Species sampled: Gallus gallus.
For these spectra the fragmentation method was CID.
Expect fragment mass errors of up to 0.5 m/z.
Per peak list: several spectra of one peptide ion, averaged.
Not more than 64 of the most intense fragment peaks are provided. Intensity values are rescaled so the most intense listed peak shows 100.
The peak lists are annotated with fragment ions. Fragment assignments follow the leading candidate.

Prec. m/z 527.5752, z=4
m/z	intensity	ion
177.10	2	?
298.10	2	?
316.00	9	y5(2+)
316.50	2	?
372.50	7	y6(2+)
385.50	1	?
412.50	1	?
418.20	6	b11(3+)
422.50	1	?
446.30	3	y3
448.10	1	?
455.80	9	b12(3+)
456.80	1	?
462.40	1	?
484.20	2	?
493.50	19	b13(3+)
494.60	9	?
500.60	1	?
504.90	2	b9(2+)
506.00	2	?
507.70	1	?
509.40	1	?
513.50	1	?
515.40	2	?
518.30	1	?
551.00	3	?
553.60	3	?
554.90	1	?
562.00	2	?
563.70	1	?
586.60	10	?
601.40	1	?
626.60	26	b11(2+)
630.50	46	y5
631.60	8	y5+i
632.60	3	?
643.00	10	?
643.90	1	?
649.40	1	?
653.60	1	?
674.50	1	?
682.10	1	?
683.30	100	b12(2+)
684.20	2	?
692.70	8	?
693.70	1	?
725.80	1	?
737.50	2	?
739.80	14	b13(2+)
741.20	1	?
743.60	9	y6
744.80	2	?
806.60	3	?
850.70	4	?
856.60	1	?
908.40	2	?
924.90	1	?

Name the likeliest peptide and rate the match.
KLAVQLKVQWGIIPSWIK
Certainty: 99%

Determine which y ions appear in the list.
y3, y5 and y6.